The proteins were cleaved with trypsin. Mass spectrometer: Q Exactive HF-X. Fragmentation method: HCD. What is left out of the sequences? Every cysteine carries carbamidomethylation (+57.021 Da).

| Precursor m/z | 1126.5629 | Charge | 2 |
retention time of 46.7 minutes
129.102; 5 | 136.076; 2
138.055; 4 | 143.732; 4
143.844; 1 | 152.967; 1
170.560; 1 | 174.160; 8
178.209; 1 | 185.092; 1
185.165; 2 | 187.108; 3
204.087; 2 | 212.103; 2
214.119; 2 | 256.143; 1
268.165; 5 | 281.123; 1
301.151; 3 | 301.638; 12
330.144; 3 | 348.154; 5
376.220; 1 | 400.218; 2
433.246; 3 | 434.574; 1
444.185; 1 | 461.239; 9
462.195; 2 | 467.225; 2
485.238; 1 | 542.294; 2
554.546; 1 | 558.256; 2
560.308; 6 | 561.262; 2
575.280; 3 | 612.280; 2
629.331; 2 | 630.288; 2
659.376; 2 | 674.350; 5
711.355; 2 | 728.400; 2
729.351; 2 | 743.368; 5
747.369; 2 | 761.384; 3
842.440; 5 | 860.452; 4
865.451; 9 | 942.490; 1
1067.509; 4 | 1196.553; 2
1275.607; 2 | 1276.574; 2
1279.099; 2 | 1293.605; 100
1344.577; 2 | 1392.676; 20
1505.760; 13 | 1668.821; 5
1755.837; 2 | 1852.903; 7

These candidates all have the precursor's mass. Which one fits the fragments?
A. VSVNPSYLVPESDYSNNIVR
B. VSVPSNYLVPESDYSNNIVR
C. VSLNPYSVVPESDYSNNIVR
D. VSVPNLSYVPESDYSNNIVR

A; VSVNPSYLVPESDYSNNIVR.

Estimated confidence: almost certain
Matched peaks:
mz,ion
136.076,imm Y
185.092,PS internal
187.108,b2
212.103,NP internal
214.119,VN internal
268.165,b3-H2O
301.151,SVN internal
330.144,PSY-H2O internal
348.154,PSY internal
376.220,YLV internal
400.218,b4
461.239,PSYL internal
462.195,NPSY internal
560.308,PSYLV internal
729.351,b7-H2O
747.369,b7
842.440,b8-H2O
860.452,b8
865.451,y7
942.490,b9-NH3
1067.509,y9
1196.553,y10
1275.607,y11-H2O
1276.574,y11-NH3
1293.605,y11
1392.676,y12
1505.760,y13
1668.821,y14
1755.837,y15
1852.903,y16